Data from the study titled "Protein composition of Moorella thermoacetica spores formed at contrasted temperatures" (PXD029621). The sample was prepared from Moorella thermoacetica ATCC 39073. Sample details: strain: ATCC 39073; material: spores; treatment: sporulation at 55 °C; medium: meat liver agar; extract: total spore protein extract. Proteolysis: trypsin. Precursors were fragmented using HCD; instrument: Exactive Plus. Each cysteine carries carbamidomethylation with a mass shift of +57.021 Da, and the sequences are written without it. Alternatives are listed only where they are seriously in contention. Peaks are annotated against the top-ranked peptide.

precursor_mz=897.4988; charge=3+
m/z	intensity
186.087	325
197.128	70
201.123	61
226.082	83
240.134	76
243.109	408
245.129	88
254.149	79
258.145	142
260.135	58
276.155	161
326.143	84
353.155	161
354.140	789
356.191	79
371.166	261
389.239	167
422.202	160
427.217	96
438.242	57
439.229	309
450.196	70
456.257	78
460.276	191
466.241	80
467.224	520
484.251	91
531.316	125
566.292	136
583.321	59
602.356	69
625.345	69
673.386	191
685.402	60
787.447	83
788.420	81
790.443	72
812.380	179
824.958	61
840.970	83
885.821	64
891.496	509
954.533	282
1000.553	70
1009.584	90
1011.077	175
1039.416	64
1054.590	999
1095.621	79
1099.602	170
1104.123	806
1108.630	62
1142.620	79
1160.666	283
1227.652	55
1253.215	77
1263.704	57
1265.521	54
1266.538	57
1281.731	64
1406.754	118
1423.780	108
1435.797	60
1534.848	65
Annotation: 276.155 [y2], 389.239 [y3], 460.276 [y4], 531.316 [y5], 602.356 [y6], 673.386 [y7], 788.420 [y8], 1099.602 [y11], 1227.652 [y13], 1423.780 [y15], 790.443 [y16^2], 840.970 [y17^2], 954.533 [y19^2], 1011.077 [y20^2], 1054.590 [y21^2], 1104.123 [y22^2], 1160.666 [y23^2], 1253.215 [y25^2], 1281.731 [y26^2], 186.087 [b2], 243.109 [b3], 371.166 [b4], 484.251 [b5], 583.321 [b6], 258.145 [y2-H2O], 1406.754 [y15-NH3], 1095.621 [y22-NH3^2], 226.082 [b3-NH3], 353.155 [b4-H2O], 354.140 [b4-NH3], 466.241 [b5-H2O], 467.224 [b5-NH3], 566.292 [b6-NH3], 787.447 [b16-H2O^2], 1000.553 [b20-H2O^2], 1142.620 [b24-H2O^2], 456.257 [a5], 891.496 [precursor-H2O^3], 197.128 [PV internal], 201.123 [SL internal], 254.149 [PVG internal], 356.191 [GGQI internal], 427.217 [PTLD internal]
Interpretation: QGGQIVSLLNTRPVGAPTLDAAAALEK [confident]
Modified residues: none; Precursor mass error: -0.6 ppm; Explained intensity: 82%; Bonds covered: 20 of 26; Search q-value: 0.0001; Order taken from the database: L9-N10, P13-V14, G15-A16, P17-L19, E26-K27